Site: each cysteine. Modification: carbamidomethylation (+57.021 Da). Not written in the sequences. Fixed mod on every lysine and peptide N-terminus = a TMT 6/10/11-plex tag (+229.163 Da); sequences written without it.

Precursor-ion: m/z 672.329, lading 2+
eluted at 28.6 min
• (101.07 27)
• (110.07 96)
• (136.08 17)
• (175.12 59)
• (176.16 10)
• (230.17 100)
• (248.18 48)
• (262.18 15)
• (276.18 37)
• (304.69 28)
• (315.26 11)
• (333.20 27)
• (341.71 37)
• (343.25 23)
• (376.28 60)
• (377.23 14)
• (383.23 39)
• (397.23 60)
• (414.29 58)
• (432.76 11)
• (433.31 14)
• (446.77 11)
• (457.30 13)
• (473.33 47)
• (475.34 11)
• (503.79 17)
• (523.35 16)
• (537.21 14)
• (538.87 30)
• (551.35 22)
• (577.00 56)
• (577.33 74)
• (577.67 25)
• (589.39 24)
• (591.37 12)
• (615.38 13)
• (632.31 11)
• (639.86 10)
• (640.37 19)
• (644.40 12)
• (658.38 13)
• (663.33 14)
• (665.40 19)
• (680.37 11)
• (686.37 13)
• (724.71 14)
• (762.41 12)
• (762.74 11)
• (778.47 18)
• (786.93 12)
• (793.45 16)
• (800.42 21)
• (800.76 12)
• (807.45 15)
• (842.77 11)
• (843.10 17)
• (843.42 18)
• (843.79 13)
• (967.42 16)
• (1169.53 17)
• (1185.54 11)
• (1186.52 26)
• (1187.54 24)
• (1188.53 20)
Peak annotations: 175.12 [y1 +R], 537.21 [y4 +SCD], 967.42 [y8], 377.23 [b1 +F], 591.37 [b3 +TI], 807.45 [b5 +SE], 1169.53 [b8 +SCD], 663.33 [precursor-18^2], 230.17 [tag ion]
Peptide candidates: {"FTISESCDR": "fairly confident"}
Formula: C53[13C]4H91N14[15N]O20S
Theoretical neutral mass: 1342.6390 Da
Intensity explained: 16%
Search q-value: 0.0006
Protein match: Transducin-like enhancer protein 4 (Tle4, Q07141)
Residues: 26-34
Organism: Rattus norvegicus
Neutral mass: 1342.643 Da
Order taken from the database: T2-I3, S4-E5, S6-D8

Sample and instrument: Source species: Rattus norvegicus. Recorded for this sample: material: adenohypophysis; multiplexed conditions: negative control and GnRH (gonadorelin) treated. The digesting enzyme was trypsin. MS/MS on Q Exactive HF, fragmentation by HCD.